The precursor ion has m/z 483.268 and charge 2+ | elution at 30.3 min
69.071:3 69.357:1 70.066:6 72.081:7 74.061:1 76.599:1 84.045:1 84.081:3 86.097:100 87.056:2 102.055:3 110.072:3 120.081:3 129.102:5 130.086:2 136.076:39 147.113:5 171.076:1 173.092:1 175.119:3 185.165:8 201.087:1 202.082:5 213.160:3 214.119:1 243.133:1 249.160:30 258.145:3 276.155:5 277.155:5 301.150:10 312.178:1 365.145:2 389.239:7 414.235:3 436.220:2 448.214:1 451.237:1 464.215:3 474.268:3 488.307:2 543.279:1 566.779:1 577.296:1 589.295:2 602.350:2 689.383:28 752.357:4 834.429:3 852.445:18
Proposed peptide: IYSNVLEK [0.99]
PTMs: none
Calculated monoisotopic mass: 964.5229 Da
Bonds covered: 7 of 7
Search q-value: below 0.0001
Source protein: CTP synthase (pyrG, A1B8D4)
Organism: Paracoccus denitrificans
Residues whose order the peaks leave open: none
Peak labels:
  72.081 imm(V)
  84.045 imm(E-H2O)
  84.081 imm(K-NH3)
  86.097 imm(L/I)
  87.056 imm(N)
  102.055 imm(E)
  129.102 y1-H2O+
  130.086 y1-NH3+
  136.076 imm(Y)
  147.113 y1+
  185.165 int VL-CO
  202.082 int SN
  213.160 int VL
  214.119 int NV
  243.133 int LE
  249.160 a2+
  258.145 y2-H2O+
  276.155 y2+
  277.155 b2+
  301.150 int SNV
  365.145 int YSN
  389.239 y3+
  414.235 int SNVL
  464.215 int YSNV
  474.268 parent-H2O++
  488.307 y4+
  577.296 b5+
  602.350 y5+
  689.383 y6+
  834.429 y7-H2O+
  852.445 y7+

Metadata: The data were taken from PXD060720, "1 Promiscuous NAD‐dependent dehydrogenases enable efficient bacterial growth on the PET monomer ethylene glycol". Species: Paracoccus denitrificans SD1. The sample: material: cells. The peptides come from proteins digested with trypsin. For these measurements the instrument was Orbitrap Exploris 480 and fragmentation was done by HCD.